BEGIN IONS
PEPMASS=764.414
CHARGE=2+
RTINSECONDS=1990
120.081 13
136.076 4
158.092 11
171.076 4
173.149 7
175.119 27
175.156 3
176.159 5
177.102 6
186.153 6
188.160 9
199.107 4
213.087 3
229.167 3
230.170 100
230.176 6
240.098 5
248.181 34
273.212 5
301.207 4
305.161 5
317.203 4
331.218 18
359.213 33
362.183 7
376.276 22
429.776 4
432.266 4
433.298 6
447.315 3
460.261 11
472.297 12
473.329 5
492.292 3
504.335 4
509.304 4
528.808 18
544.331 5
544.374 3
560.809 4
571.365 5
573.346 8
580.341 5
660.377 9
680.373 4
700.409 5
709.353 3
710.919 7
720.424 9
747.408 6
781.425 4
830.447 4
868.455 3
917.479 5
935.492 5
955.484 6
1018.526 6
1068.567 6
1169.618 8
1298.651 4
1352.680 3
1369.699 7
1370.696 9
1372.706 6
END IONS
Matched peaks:
ion	m/z
Imm-F	120.081
y1-NH3	158.092
y1	175.119
whole tag	230.170
y2-NH3	305.161
a1	331.218
b1	359.213
y3-NH3	362.183
a2	432.266
b2	460.261
y4	492.292
b3	573.346
b4	660.377
y6	680.373
b5	747.408
y7	781.425
b6-H2O	830.447
y8	868.455
b7-H2O	917.479
b7	935.492
y9	955.484
b8-H2O	1018.526
y10	1068.567
y11	1169.618
Interpretation: (tmt)-ETLSSTSTLGFR - high, 99%
Chemical formula: C63[13C]4H111N16[15N]O23
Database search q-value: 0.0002
Protein: Inositol-trisphosphate 3-kinase C (Itpkc, Q80ZG2)
Order not shown by the fragments: L9-F11

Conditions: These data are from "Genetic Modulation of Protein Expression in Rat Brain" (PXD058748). The analysed material came from Rattus norvegicus. Recorded for this sample: material: whole brain. Proteins were subjected to digestion with trypsin. Setup: Orbitrap Fusion, HCD.